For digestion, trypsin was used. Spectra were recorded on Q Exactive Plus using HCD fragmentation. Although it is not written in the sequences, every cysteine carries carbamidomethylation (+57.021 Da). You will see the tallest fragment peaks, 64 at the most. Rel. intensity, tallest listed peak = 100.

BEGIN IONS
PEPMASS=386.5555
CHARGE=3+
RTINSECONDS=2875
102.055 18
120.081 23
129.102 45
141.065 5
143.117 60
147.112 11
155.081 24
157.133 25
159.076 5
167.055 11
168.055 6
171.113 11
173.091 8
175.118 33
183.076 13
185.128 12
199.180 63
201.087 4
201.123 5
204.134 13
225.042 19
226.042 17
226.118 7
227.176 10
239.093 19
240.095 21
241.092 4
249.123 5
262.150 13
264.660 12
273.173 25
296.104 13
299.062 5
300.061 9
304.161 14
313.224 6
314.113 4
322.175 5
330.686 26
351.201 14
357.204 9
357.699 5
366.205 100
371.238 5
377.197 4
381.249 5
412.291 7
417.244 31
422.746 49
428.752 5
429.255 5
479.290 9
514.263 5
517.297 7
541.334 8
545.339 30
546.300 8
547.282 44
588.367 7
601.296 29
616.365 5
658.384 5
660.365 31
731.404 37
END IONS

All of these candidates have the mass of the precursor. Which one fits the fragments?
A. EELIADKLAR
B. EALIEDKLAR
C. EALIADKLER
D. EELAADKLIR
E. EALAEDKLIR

Candidate C.

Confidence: almost certain
Peaks accounted for:
175.118  y1 +R
304.161  y2 +E
417.244  y3 +L
545.339  y4 +K
273.173  y4(2+)
660.365  y5 +D
330.686  y5(2+)
731.404  y6 +A
366.205  y6(2+)
422.746  y7(2+) +I
479.290  y8(2+) +L
201.087  b2 +EA
264.660  y4-NH3(2+)
322.175  y5-NH3(2+)
357.204  y6-H2O(2+)
183.076  b2-H2O
102.055  a1
173.091  a2
157.133  int(AL-CO)
185.128  int(AL)
199.180  int(LI-CO)
227.176  int(LI)